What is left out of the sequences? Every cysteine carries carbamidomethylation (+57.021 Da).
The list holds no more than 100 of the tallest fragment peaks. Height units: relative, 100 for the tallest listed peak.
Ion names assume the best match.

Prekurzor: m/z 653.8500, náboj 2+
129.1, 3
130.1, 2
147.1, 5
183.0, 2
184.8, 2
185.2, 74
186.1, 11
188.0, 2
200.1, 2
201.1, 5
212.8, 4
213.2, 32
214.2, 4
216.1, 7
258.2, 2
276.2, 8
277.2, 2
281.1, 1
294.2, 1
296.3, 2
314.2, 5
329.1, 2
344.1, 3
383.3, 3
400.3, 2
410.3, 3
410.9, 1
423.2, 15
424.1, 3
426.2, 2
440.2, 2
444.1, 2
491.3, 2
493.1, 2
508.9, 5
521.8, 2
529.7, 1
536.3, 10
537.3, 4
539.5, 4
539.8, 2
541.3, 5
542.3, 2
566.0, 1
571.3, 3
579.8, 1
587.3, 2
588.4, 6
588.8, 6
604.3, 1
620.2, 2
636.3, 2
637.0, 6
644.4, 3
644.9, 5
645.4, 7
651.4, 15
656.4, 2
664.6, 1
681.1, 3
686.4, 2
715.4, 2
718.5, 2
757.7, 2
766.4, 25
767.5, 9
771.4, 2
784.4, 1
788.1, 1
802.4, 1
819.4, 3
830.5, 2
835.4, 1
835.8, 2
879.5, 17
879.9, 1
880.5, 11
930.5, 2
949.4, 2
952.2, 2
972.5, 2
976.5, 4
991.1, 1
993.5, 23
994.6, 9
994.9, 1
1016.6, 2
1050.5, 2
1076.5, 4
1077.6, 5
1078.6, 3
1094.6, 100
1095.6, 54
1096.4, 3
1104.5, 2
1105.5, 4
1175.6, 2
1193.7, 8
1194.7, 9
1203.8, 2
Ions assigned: 1094.6 [y9]; 185.2 [a2]; 1095.6 [y9 M+1]; 213.2 [b2]; 766.4 [y6]; 993.5 [y8]; 879.5 [y7]; 423.2 [y3]; 651.4 [y5]; 536.3 [y4]; 994.6 [y8 M+1]; 767.5 [y6 M+1]; 1193.7 [y10]; 276.2 [y2]; 1077.6 [y9-NH3]; 644.9 [precursor-H2O(2+)]; 541.3 [b5]; 314.2 [b3]; 147.1 [y1]; 976.5 [y8-NH3]; 537.3 [y4 M+1]; 1076.5 [y9-H2O]; 1078.6 [y9-NH3 M+1]; 410.3 [b4-H2O]; 424.1 [y3 M+1]; 129.1 [y1-H2O]; 258.2 [y2-H2O]; 296.3 [b3-H2O]; 440.2 [y7(2+)]; 542.3 [b5 M+1]
Proposed sequence: IVTNLDDLFEK [0.99]
Monoisotopic mass: 1305.6816 Da
Precursor mass error: +2.9 ppm
Bond coverage: 10 of 10
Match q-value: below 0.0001
Protein match: Thermosome (Nmar_1792, A9A3Y8)
Protein's organism: Nitrosopumilus maritimus
Neutral mass: 1305.685 Da

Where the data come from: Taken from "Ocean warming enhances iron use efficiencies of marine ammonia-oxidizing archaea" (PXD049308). This one is from Nitrosopumilus maritimus SCM1. Sample conditions: strain: SCM1; material: whole cells; medium: trace metal clean medium with 1 mM ammonia. Enzyme used for proteolysis: trypsin. MS instrument: Orbitrap Fusion. Low-resolution MS/MS; allow 0.5 m/z on fragment masses.